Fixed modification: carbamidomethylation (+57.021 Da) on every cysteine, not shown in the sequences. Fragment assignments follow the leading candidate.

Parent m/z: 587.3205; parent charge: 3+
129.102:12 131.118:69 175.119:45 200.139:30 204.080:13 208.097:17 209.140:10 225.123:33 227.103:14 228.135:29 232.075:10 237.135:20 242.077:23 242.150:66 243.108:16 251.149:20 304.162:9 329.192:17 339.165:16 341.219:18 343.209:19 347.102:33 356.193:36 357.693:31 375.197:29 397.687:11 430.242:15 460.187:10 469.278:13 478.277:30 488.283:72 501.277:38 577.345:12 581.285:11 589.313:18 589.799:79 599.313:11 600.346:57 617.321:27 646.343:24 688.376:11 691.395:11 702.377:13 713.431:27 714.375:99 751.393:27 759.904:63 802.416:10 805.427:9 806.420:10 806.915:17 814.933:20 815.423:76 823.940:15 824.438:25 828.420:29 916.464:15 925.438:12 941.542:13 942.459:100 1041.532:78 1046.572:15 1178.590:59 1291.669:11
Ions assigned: y_8 (942.46), y_6 (714.38), y_10 2+ (589.80), y_9 (1041.53), y_14-NH3 2+ (815.42), y_4 (488.28), b_2 (242.15), y_13 2+ (759.90), y_10 (1178.59), y_1 (175.12), b_3 (356.19), b_2-NH3 (225.12), y_6 2+ (357.69), int NLLH (478.28), int NL-CO (200.14), int NL (228.14), y_7 (828.42), y_3 (375.20), y_5 (617.32), y_13-NH3 2+ (751.39), y_14 2+ 13C (824.44), y_11 2+ (646.34), int HV (237.14), y_14-H2O 2+ (814.93), int LH (251.15), int NLL (341.22), int QN (243.11), b_3-NH3 (339.17), b_9 (1046.57), y_14 2+ (823.94), int PE (227.10), b_4 (469.28), y_8-NH3 (925.44), y_10-NH3 2+ (581.29), y_5-H2O (599.31), y_11 (1291.67), int HV-CO (209.14), y_2 (304.16)
Interpretation: IQNLLHVNNPELAER
Conf.: 0.99
Other possibilities: none in contention
Mods: none; Molecular formula: C76H126N24O24; Calculated mass: 1758.9377 Da; Mass error: +1.1 ppm; Explained intensity: 72%; Bonds covered: 14 of 14; Neutral mass: 1758.940 Da

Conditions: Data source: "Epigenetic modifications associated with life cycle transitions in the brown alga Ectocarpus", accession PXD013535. Sample from Ectocarpus siliculosus. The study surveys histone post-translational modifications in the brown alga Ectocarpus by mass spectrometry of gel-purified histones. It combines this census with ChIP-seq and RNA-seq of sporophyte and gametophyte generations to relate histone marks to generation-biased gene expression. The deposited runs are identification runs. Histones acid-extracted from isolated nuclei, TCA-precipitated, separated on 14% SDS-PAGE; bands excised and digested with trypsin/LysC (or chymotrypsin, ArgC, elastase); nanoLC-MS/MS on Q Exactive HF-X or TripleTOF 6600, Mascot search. Sample details: strain: Ec32; material: histones from isolated nuclei; extract: acid-extracted histones, SDS-PAGE gel band, protease digest. Digestion enzyme: trypsin. Measured on Q Exactive HF-X (HCD).